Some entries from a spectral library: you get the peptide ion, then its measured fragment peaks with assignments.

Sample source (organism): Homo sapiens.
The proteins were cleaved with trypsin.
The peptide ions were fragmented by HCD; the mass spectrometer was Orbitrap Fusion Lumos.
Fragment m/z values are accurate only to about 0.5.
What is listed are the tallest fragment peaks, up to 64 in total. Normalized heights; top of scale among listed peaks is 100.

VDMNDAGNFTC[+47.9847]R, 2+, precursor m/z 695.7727
129.12 22
147.10 11
169.12 13
173.10 9
175.08 100 y1
185.14 11
187.14 19 a2
201.11 10
203.12 11
215.13 42 b2
219.05 13
230.20 9
231.11 15
240.15 8
243.08 10
244.13 11
246.12 10
275.18 10
316.12 8
326.08 66 y2
327.10 9
344.10 18
345.14 8
361.14 18
387.15 10
415.24 10
427.20 60 y3
428.07 11 y3+i
437.18 8
460.13 13 b4
512.19 8
515.17 15
530.17 10
532.29 8
556.22 14 y4-H2O
558.19 10 b5-NH3
574.17 49 y4
575.19 17 b5
580.61 14
616.22 8
661.39 9
671.16 9
686.43 13
687.26 11
688.24 14 y5
728.24 20 y6-NH3
745.28 47 y6
746.31 12 y6+i
753.36 9
774.49 9
816.32 31 y7
817.32 14
861.40 12
915.35 9
916.48 12
918.44 49
919.47 23
931.37 15 y8
1029.49 13
1045.40 16 y9
1047.49 32 b10-H2O
1048.47 16 b10-H2O+i
1159.50 9
1160.48 9
ID confidence: 90%